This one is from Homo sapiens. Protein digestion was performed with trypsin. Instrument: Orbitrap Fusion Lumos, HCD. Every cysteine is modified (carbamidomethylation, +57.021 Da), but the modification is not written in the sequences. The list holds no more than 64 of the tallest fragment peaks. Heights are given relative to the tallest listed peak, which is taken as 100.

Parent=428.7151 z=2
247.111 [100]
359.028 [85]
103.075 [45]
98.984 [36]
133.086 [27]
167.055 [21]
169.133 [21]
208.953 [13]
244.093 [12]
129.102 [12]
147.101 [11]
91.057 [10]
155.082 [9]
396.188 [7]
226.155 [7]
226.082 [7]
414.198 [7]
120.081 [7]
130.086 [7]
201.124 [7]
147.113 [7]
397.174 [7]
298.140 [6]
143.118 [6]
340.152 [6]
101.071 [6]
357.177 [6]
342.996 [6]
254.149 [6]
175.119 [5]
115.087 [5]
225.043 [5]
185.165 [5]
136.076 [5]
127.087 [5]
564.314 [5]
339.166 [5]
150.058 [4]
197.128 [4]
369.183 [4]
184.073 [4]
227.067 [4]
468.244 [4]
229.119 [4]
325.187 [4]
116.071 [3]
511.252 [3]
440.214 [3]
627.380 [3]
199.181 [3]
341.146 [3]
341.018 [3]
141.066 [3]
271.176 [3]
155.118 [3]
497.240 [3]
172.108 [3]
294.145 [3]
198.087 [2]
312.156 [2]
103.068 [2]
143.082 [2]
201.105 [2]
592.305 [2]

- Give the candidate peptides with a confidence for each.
  QDLGPVPM
Posterior probability: 99%

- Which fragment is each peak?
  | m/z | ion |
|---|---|
| 247.111 | y2 |
| 244.093 | b2 |
| 396.188 | b4-H2O |
| 226.082 | b2-H2O |
| 414.198 | b4 |
| 397.174 | b4-NH3 |
| 340.152 | b3-NH3 |
| 101.071 | a1 |
| 357.177 | b3 |
| 254.149 | internal GPV |
| 339.166 | b3-H2O |
| 150.058 | y1 |
| 227.067 | b2-NH3 |
| 511.252 | b5 |
| 592.305 | b6-H2O |